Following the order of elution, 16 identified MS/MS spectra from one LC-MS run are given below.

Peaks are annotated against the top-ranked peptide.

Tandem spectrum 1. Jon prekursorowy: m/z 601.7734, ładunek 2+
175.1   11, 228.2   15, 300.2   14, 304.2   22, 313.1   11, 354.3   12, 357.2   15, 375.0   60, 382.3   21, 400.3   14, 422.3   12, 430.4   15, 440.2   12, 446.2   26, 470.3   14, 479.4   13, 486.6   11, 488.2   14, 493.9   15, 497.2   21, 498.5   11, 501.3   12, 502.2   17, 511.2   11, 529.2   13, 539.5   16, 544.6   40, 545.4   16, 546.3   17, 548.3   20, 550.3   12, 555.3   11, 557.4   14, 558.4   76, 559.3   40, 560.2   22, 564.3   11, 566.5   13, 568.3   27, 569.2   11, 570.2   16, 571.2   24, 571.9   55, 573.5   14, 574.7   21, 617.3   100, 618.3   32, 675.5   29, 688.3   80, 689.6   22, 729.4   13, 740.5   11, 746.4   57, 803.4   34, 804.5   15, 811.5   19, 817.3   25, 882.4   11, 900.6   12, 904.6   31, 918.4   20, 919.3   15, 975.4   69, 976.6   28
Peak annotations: 175.1: y1 +R; 304.2: y2 +E; 375.0: y3 +A; 446.2: y4 +A; 560.2: y5 +N; 617.3: y6 +G; 688.3: y7 +A; 803.4: y8 +D; 918.4: y9 +D; 975.4: y10 +G; 488.2: y10^2; 544.6: y11^2 +I; 573.5: y12^2 +G; 228.2: b3 +GGI; 357.2: y3-18; 497.2: b6-18; 568.3: b7-18; 569.2: b7-18 iso1; 618.3: y6 iso1; 804.5: y8 iso1; 976.6: y10 iso1
Candidates:
  GGIGDDAGNAAER (confidence 99%)
Precursor error: -0.1 ppm | Matched intensity: 45% | Bonds covered: 12 of 12 | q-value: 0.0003 | Stretches of unproven order: none

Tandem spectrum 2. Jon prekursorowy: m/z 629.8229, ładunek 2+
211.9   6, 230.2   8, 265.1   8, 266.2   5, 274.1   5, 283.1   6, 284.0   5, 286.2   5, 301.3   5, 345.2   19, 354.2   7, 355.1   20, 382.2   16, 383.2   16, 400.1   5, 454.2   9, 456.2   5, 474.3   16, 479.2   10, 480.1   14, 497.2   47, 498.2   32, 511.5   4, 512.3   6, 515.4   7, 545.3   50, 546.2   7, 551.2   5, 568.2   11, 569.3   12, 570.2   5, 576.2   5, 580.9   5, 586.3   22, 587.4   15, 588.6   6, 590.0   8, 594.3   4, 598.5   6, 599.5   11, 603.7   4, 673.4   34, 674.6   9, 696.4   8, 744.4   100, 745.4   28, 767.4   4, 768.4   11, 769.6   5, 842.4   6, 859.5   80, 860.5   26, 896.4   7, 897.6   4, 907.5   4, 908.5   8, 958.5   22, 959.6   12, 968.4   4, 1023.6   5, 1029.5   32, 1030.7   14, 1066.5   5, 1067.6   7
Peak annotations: 274.1: y2 +VR; 345.2: y3 +A; 474.3: y4 +E; 545.3: y5 +A; 673.4: y6 +Q; 744.4: y7 +A; 859.5: y8 +D; 958.5: y9 +V; 480.1: y9^2; 1029.5: y10 +A; 230.2: b2 +QT; 301.3: b3 +A; 586.3: b6 +VDA; 842.4: y8-17; 283.1: b3-18; 382.2: b4-18; 383.2: b4-17; 497.2: b5-18; 568.2: b6-18; 569.3: b6-17; 696.4: b7-18; 767.4: b8-18; 768.4: b8-17; 896.4: b9-18; 968.4: b10-17; 1066.5: b11-18; 546.2: y5 iso1; 570.2: b6-17 iso1; 674.6: y6 iso1; 745.4: y7 iso1; 769.6: b8-17 iso1; 860.5: y8 iso1; 897.6: b9-18 iso1; 959.6: y9 iso1; 1030.7: y10 iso1
Candidates:
  QTAVDAQAEAVR (confidence 99%)
Precursor error: -0.1 ppm | Matched intensity: 75% | Bonds covered: 9 of 11 | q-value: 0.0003 | Stretches of unproven order: Q1-T2, V11-R12

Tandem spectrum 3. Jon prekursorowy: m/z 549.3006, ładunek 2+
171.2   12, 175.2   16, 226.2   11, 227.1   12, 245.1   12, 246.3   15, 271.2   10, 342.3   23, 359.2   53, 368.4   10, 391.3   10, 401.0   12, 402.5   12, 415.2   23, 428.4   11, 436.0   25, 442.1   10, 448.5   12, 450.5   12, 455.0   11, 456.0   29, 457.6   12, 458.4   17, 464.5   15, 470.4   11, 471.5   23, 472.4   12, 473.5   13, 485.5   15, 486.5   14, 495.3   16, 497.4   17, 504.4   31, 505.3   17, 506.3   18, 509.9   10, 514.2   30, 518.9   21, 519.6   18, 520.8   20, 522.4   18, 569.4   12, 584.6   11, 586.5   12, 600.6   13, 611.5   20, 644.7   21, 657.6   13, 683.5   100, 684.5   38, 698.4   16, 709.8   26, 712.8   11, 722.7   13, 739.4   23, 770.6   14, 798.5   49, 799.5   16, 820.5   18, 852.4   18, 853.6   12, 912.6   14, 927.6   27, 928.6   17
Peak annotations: 175.2: y1 +R; 246.3: y2 +A; 359.2: y3 +L; 458.4: y4 +V; 586.5: y5 +Q; 683.5: y6 +P; 798.5: y7 +D; 927.6: y8 +E; 464.5: y8^2; 520.8: y9^2 +L; 171.2: b2 +GL; 415.2: b4 +ED; 739.4: b7 +PQV; 852.4: b8 +L; 569.4: y5-17; 342.3: y3-17 or y6^2; 684.5: y6 iso1; 799.5: y7 iso1; 853.6: b8 iso1; 928.6: y8 iso1
Candidates:
  GLEDPQVLAR (confidence 99%)
Precursor error: -0.9 ppm | Matched intensity: 43% | Bonds covered: 9 of 9 | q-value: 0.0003 | Stretches of unproven order: none

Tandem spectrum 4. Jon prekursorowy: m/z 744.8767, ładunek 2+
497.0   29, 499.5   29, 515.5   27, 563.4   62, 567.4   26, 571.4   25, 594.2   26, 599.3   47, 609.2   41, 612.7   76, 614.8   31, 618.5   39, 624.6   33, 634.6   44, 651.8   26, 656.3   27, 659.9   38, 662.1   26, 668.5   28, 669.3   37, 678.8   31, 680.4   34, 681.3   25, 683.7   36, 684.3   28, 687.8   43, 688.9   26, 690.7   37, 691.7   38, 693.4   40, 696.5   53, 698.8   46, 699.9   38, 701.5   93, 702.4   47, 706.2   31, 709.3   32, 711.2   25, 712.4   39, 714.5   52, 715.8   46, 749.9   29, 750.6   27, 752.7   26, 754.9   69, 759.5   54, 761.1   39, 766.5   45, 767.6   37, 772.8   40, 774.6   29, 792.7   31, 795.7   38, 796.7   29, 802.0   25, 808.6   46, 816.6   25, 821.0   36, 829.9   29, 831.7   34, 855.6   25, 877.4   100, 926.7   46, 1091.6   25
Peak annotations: 563.4: y5; 634.6: y6 +A; 877.4: y9 +GGE; 1091.6: y11 +DV; 612.7: b6; 855.6: b9 +GGE; 926.7: b10 +A
Candidates:
  AVQVDVGGEAGLAM[Oxidation]R (confidence 99%)
Precursor error: -0.9 ppm | Matched intensity: 15% | Bonds covered: 4 of 14 | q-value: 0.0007 | Stretches of unproven order: A1-V4, D5-V6, G7-E9, G11-R15

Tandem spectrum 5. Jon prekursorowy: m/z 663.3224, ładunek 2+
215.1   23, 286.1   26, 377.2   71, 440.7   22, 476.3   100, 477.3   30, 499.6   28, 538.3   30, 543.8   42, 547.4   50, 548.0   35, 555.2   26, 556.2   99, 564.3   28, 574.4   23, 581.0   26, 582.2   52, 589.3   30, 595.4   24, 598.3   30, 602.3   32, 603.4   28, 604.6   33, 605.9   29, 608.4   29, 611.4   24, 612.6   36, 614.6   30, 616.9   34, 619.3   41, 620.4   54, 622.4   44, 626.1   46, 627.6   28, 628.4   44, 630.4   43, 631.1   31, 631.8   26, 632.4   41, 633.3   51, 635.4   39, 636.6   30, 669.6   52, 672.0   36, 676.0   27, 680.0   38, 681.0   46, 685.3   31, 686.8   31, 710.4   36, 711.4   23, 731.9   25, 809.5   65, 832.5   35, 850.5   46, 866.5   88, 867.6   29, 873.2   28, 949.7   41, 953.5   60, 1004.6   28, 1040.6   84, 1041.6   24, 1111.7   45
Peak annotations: 377.2: y3 +SDR; 476.3: y4 +V; 589.3: y5 +I; 809.5: y7 +YG; 866.5: y8 +G; 953.5: y9 +S; 1040.6: y10 +S; 1111.7: y11 +A; 605.9: y12^2 +V; 215.1: b2 +DV; 286.1: b3 +A; 850.5: b9; 949.7: b10 +V; 477.3: y4 iso1; 867.6: y8 iso1; 1041.6: y10 iso1
Candidates:
  DVASSGYGIVSDR (confidence 99%)
Precursor error: +3.3 ppm | Matched intensity: 32% | Bonds covered: 9 of 12 | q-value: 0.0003 | Stretches of unproven order: Y7-G8, S11-R13

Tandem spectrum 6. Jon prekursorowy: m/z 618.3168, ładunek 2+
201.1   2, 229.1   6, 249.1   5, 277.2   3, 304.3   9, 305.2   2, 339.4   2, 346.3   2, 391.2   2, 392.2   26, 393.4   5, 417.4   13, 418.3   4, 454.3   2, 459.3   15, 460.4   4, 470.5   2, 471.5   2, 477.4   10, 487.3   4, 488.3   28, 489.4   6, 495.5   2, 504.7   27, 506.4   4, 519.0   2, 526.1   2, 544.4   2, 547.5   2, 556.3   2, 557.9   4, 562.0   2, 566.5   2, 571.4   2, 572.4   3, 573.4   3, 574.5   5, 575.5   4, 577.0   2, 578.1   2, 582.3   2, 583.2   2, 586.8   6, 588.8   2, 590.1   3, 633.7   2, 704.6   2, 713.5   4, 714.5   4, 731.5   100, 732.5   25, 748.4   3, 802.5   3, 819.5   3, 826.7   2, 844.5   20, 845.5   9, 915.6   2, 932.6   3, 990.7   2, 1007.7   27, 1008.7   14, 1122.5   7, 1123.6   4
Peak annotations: 304.3: y2 +ER; 417.4: y3 +L; 488.3: y4 +A; 731.5: y6 +NE; 844.5: y7 +I; 1007.7: y8 +Y; 504.7: y8^2; 1122.5: y9 +D; 229.1: b2 +ID; 392.2: b3 +Y; 748.4: b6 +INE; 819.5: b7 +A; 932.6: b8 +L; 713.5: y6-18; 714.5: y6-17; 487.3: b4-18; 802.5: b7-17; 915.6: b8-17; 477.4: a4; 393.4: b3 iso1; 418.3: y3 iso1; 489.4: y4 iso1; 732.5: y6 iso1; 845.5: y7 iso1; 1008.7: y8 iso1; 1123.6: y9 iso1
Candidates:
  IDYINEALER (confidence 99%)
Precursor error: -0.3 ppm | Matched intensity: 77% | Bonds covered: 7 of 9 | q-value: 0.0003 | Stretches of unproven order: N5-E6, E9-R10

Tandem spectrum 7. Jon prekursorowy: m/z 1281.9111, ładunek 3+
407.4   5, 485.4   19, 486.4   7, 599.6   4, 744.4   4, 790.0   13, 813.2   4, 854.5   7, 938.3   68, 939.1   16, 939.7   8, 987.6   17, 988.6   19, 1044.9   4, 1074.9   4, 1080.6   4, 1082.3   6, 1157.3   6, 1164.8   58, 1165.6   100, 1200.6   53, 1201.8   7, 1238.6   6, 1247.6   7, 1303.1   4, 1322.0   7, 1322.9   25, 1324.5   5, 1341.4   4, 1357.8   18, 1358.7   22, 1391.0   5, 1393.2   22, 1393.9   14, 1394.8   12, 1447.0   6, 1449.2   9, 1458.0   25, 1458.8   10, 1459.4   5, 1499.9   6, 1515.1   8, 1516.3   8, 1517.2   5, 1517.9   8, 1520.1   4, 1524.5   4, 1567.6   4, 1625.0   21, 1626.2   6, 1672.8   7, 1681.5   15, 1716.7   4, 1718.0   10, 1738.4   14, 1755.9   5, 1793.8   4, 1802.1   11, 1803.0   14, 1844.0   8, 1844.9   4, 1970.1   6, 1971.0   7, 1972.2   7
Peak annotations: 485.4: y5; 813.2: y8 +RGD; 407.4: y8^2; 938.3: y18^2; 987.6: y19^2 +V; 1080.6: y21^2 +AD; 744.4: y22^3 +A; 1164.8: y23^2 +P; 1322.0: y26^2 +DEA; 1357.8: y27^2 +A; 1393.2: y28^2 +A; 1458.0: y29^2 +E; 1802.1: y35^2; 1970.1: b19; 486.4: y5 iso1; 1971.0: b19 iso1
Candidates:
  IQEIIDSMEAADEAPAADVPAESSSMQEDRGDAPAAR (confidence 90%)
Precursor error: -2.5 ppm | Matched intensity: 34% | Bonds covered: 12 of 36 | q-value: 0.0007 | Stretches of unproven order: I1-Q2, E3-M8, D12-A14, A17-D18, P20-D29, R30-D32, A33-R37

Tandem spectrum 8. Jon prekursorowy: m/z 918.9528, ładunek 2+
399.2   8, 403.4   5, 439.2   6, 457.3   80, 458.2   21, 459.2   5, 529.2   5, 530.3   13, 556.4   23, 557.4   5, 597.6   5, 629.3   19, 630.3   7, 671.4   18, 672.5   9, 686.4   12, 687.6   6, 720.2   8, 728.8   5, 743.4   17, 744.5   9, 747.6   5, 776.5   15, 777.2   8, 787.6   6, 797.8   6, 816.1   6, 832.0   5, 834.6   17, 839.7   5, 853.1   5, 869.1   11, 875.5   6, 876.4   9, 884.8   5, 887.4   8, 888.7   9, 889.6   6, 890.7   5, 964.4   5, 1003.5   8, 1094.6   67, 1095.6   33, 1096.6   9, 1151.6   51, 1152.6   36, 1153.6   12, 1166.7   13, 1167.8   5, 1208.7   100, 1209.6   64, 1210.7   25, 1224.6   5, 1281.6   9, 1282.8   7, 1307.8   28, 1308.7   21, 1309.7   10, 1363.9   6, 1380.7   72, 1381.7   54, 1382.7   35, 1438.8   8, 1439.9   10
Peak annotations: 457.3: y4; 556.4: y5 +V; 671.4: y6 +D; 834.6: y7 +Y; 1094.6: y9 +PY; 1151.6: y10 +G; 1208.7: y11 +G; 1307.8: y12 +V; 1438.8: y13 +M; 776.5: y14^2 +L; 399.2: b4; 530.3: b5 +M; 629.3: b6 +V; 686.4: b7 +G; 743.4: b8 +G; 1003.5: b10 +PY; 1166.7: b11 +Y; 1281.6: b12 +D; 1380.7: b13 +V; 458.2: y4 iso1; 557.4: y5 iso1; 630.3: b6 iso1; 672.5: y6 iso1; 744.5: b8 iso1; 1095.6: y9 iso1; 1152.6: y10 iso1; 1167.8: b11 iso1; 1209.6: y11 iso1; 1308.7: y12 iso1; 1381.7: b13 iso1
Candidates:
  DAVLMVGGPYYDVPQGR (confidence 99%)
Precursor error: +1.9 ppm | Matched intensity: 75% | Bonds covered: 10 of 16 | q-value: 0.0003 | Stretches of unproven order: D1-V3, P9-Y10, P14-R17

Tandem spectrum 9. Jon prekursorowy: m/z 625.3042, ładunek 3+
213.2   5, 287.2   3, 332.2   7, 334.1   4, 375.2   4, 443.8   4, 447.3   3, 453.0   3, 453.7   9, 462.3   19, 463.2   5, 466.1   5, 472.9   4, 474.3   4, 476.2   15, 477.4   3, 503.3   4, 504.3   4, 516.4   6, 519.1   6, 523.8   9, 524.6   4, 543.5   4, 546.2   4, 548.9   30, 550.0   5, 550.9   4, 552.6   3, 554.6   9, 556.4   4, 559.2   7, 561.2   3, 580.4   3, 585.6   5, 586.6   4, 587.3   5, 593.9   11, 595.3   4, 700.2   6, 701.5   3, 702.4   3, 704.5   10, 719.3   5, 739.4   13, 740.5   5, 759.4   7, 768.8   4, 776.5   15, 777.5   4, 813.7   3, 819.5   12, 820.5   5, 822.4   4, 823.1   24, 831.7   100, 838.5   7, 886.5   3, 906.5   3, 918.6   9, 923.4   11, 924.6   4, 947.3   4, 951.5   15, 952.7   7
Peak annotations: 375.2: y3 +EAR; 476.2: y4 +T; 719.3: y6 +NE; 776.5: y7 +G; 923.4: y8 +F; 462.3: y8^2; 831.7: y14^2; 213.2: b2 +VL; 838.5: b7; 951.5: b8 +I; 587.3: y5-18; 477.4: y4 iso1; 777.5: y7 iso1; 924.6: y8 iso1; 952.7: b8 iso1
Candidates:
  VLPYSDYIFGNETEAR (confidence 99%)
Precursor error: +0.7 ppm | Matched intensity: 42% | Bonds covered: 7 of 15 | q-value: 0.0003 | Stretches of unproven order: V1-L2, P3-Y7, N11-E12, E14-R16

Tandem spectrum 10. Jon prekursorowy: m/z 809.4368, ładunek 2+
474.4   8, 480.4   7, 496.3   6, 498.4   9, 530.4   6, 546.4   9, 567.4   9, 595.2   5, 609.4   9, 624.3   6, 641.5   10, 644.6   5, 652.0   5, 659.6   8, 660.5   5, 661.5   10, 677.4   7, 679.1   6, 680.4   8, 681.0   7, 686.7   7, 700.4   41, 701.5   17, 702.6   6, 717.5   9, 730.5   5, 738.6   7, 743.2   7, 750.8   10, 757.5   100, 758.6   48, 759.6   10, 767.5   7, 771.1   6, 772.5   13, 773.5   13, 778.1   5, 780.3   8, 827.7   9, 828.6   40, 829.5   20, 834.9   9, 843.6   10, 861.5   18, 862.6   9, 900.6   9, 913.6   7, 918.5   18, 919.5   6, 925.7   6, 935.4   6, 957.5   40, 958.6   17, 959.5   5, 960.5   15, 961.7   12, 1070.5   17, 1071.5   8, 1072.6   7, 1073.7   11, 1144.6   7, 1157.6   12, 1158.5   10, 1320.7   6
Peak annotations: 474.4: y3 +WIR; 700.4: y5 +PE; 757.5: y6 +G; 828.6: y7 +A; 957.5: y8 +E; 1070.5: y9 +L; 1157.6: y10 +S; 1320.7: y11 +Y; 717.5: y12^2 +L; 661.5: b6; 861.5: b8 +EA; 918.5: b9 +G; 1144.6: b11 +PE; 530.4: b5-18; 772.5: b7-18; 843.6: b8-18; 900.6: b9-18; 701.5: y5 iso1; 758.6: y6 iso1; 829.5: y7 iso1; 862.6: b8 iso1; 919.5: b9 iso1; 958.6: y8 iso1; 1071.5: y9 iso1; 1158.5: y10 iso1
Candidates:
  LALYSLEAGPEWIR (confidence 99%)
Precursor error: +1.7 ppm | Matched intensity: 63% | Bonds covered: 9 of 13 | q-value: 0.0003 | Stretches of unproven order: L1-A2, P10-E11, W12-R14

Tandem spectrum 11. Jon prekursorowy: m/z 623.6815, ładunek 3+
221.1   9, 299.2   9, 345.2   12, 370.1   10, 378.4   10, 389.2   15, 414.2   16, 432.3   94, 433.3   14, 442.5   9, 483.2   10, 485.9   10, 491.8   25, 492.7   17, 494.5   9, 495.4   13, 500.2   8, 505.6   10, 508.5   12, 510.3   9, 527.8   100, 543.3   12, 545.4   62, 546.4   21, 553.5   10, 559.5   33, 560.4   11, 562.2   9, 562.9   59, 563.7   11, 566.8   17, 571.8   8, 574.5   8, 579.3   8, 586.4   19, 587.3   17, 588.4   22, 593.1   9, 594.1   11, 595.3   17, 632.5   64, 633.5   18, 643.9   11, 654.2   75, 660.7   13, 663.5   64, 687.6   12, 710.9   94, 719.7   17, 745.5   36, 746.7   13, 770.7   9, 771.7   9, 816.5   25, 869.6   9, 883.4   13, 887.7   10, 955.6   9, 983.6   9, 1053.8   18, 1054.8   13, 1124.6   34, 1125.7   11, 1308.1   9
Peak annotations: 432.3: y4; 545.4: y5 +L; 632.5: y6 +S; 745.5: y7 +L; 816.5: y8 +A; 299.2: b4; 883.4: b10; 442.5: b10^2; 491.8: b11^2 +V; 1124.6: b13 +AA; 562.9: b13^2; 719.7: b16^2 +LSL; 654.2: b15-18^2; 869.6: y9-18 or y19-18^2; 433.3: y4 iso1; 546.4: y5 iso1; 633.5: y6 iso1; 746.7: y7 iso1; 1125.7: b13 iso1
Candidates:
  LGGAASPSELVAALSLPTSK (confidence 99%)
Precursor error: -1.5 ppm | Matched intensity: 44% | Bonds covered: 8 of 19 | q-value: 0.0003 | Stretches of unproven order: L1-A4, A5-L10, P17-K20

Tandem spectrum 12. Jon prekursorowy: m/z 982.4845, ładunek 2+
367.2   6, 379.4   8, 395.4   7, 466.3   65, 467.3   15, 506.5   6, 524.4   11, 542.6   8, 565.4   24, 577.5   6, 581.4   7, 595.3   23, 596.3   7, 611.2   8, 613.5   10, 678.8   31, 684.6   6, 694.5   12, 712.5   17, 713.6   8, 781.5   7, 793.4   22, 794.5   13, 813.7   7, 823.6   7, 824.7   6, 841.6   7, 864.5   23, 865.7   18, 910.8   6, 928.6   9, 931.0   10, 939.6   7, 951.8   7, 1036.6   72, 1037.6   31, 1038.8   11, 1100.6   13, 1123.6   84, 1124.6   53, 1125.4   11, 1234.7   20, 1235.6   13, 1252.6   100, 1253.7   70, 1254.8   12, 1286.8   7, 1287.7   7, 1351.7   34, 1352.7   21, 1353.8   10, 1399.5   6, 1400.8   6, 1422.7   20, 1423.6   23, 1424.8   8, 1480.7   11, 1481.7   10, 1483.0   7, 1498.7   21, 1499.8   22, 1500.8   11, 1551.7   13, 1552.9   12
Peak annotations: 379.4: y3 +FGR; 466.3: y4 +S; 565.4: y5 +V; 793.4: y7 +DL; 864.5: y8 +A; 1036.6: y10 +GD; 1123.6: y11 +S; 1252.6: y12 +E; 1351.7: y13 +V; 1422.7: y14 +A; 1551.7: y15 +E; 613.5: b6; 712.5: b7 +V; 841.6: b8 +E; 1100.6: b11 +SGD; 1286.8: b13 +AD; 1498.7: b15 +LV; 395.4: b4-18; 524.4: b5-18; 595.3: b6-18; 694.5: b7-18; 1480.7: b15-18; 467.3: y4 iso1; 713.6: b7 iso1; 794.5: y7 iso1; 1037.6: y10 iso1; 1124.6: y11 iso1; 1253.7: y12 iso1; 1287.7: b13 iso1; 1352.7: y13 iso1; 1481.7: b15-18 iso1; 1499.8: b15 iso1; 1552.9: y15 iso1
Candidates:
  ELGLEAVESGDADLVSFGR (confidence 99%)
Precursor error: +0.5 ppm | Matched intensity: 74% | Bonds covered: 12 of 18 | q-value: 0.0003 | Stretches of unproven order: E1-L4, G10-D11, F17-R19

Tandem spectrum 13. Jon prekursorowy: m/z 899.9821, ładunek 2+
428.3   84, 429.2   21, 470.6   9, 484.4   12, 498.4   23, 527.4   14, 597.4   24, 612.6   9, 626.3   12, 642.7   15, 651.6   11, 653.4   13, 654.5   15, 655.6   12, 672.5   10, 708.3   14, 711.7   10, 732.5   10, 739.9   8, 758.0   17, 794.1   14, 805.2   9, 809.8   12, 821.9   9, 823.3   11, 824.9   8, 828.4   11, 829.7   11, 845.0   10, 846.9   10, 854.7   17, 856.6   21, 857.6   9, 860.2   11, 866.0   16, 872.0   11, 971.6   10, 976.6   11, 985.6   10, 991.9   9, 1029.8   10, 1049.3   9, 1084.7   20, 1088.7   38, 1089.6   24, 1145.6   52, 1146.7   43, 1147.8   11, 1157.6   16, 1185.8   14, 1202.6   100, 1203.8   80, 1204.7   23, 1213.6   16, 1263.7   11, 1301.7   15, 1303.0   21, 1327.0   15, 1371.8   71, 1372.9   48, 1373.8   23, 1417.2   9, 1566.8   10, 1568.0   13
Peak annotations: 428.3: y4; 527.4: y5 +V; 828.4: y7 +WD; 1088.7: y9 +PY; 1145.6: y10 +G; 1202.6: y11 +G; 1301.7: y12 +V; 651.6: y12^2; 498.4: b5; 597.4: b6 +V; 654.5: b7 +G; 971.6: b10 +GPY; 1157.6: b11 +W; 1371.8: b13 +DV; 1568.0: b15 +PV; 429.2: y4 iso1; 1089.6: y9 iso1; 1146.7: y10 iso1; 1203.8: y11 iso1; 1372.9: b13 iso1
Candidates:
  DAVVLVGGPYWDVPVGR (confidence 99%)
Precursor error: +4.6 ppm | Matched intensity: 56% | Bonds covered: 9 of 16 | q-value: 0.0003 | Stretches of unproven order: D1-L5, P9-Y10, P14-V15, G16-R17

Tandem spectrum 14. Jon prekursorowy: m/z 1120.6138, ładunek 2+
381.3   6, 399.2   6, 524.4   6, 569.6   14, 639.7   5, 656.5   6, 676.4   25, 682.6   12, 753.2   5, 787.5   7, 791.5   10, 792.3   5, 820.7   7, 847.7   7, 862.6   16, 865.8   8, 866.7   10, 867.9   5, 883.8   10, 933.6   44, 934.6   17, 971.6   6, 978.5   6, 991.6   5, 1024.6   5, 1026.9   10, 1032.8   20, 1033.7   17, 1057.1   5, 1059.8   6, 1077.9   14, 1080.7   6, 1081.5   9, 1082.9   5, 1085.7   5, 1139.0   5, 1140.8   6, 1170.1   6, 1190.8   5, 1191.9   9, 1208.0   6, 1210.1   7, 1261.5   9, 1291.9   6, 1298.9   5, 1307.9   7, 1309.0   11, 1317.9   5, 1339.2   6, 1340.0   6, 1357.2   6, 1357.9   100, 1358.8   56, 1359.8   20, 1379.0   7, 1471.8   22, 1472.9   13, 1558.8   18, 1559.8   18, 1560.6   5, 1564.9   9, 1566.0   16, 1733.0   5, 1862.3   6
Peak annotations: 381.3: y3 +SFK; 676.4: y6 +PVV; 791.5: y7 +D; 862.6: y8 +A; 933.6: y9 +A; 1032.8: y10 +V; 1357.9: y13 +PDL; 1471.8: y14 +N; 1558.8: y15 +S; 569.6: b6; 682.6: b7 +L; 883.8: b9 +SN; 1307.9: b13; 1379.0: b14 +A; 1564.9: b16 +AD; 1340.0: y13-18; 865.8: b9-18; 866.7: b9-17; 1190.8: b12-18; 1191.9: b12-17; 1733.0: a18; 792.3: y7 iso1; 934.6: y9 iso1; 1358.8: y13 iso1; 1472.9: y14 iso1; 1559.8: y15 iso1
Candidates:
  AIGVDLLSNPDLVAADPVVSFK (confidence 90%)
Precursor error: +1.4 ppm | Matched intensity: 63% | Bonds covered: 10 of 21 | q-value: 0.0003 | Stretches of unproven order: A1-L6, P10-L12, P17-V19, S20-K22

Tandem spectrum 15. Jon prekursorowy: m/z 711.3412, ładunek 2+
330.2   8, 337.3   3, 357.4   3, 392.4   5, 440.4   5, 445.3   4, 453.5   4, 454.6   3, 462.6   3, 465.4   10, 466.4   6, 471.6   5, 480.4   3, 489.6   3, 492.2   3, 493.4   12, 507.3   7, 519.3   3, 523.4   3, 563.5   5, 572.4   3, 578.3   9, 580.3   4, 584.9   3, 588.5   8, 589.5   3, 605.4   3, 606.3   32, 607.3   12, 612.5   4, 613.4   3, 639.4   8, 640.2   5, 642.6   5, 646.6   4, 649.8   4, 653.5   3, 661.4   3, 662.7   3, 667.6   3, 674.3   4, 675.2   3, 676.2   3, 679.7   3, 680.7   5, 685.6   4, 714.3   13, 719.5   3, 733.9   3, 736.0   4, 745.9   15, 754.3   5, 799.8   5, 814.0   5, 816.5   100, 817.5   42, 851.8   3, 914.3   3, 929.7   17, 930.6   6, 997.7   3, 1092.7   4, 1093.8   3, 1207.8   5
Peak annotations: 572.4: y4; 719.5: y5 +F; 816.5: y6 +P; 929.7: y7 +L; 1092.7: y8 +Y; 1207.8: y9 +D; 330.2: b3 +DVD; 493.4: b4 +Y; 606.3: b5 +L; 997.7: b8 +PFF; 588.5: b5-18; 685.6: b6-18; 578.3: a5; 465.4: y7^2 or a4; 589.5: b5-18 iso1; 607.3: b5 iso1; 817.5: y6 iso1; 930.6: y7 iso1; 1093.8: y8 iso1
Candidates:
  DVDYLPFFYSR (confidence 99%)
Precursor error: +1.1 ppm | Matched intensity: 59% | Bonds covered: 7 of 10 | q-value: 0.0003 | Stretches of unproven order: D1-V2, Y9-R11

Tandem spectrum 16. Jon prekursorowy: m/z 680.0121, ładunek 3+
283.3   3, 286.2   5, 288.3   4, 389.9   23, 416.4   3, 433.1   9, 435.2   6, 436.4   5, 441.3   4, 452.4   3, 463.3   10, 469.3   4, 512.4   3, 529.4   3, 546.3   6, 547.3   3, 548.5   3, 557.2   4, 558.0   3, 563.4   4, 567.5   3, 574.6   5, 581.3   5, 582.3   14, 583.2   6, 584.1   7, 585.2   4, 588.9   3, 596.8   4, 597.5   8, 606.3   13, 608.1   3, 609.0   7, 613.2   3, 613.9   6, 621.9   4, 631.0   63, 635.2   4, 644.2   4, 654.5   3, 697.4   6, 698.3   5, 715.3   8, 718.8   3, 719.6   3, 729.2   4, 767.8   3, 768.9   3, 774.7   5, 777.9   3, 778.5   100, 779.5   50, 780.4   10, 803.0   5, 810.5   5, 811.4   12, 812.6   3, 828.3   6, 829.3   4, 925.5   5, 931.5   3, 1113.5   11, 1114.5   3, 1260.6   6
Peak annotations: 288.3: y2 +IR; 435.2: y3 +F; 582.3: y4 +F; 778.5: y6 +PV; 389.9: y6^2; 925.5: y7 +F; 463.3: y7^2; 606.3: y10^2 +GNN; 715.3: b6; 828.3: b7 +L; 1113.5: b10 +GNN; 1260.6: b11 +F; 631.0: b11^2; 811.4: b7-17; 583.2: y4 iso1; 779.5: y6 iso1; 812.6: b7-17 iso1; 829.3: b7 iso1; 1114.5: b10 iso1
Candidates:
  EGNWDLLGNNFPVFFIR (confidence 99%)
Precursor error: +1.8 ppm | Matched intensity: 64% | Bonds covered: 7 of 16 | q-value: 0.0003 | Stretches of unproven order: E1-L6, G8-N10, P12-V13, I16-R17

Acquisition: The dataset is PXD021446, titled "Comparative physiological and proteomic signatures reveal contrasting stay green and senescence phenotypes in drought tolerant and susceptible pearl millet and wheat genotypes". The study covers Triticum aestivum and [Pennisetum] glaucum subsp. monodii. SDS/phenol protein extraction, SDS-PAGE pre-fractionation, in-gel trypsin digestion; 1 µg peptides on EASY-Spray C18 50 cm column, 90 min gradient, nESI-MS/MS on LTQ Orbitrap Elite, top-20 CID data-dependent acquisition; NSAF label-free quantification. Conditions of this sample: extract: total protein, SDS-PAGE pre-fractionated, in-gel tryptic digest. Proteins were digested with trypsin. Mass spectrometer LTQ Orbitrap Elite, fragmentation CID. Fragment tolerance: 0.5 m/z.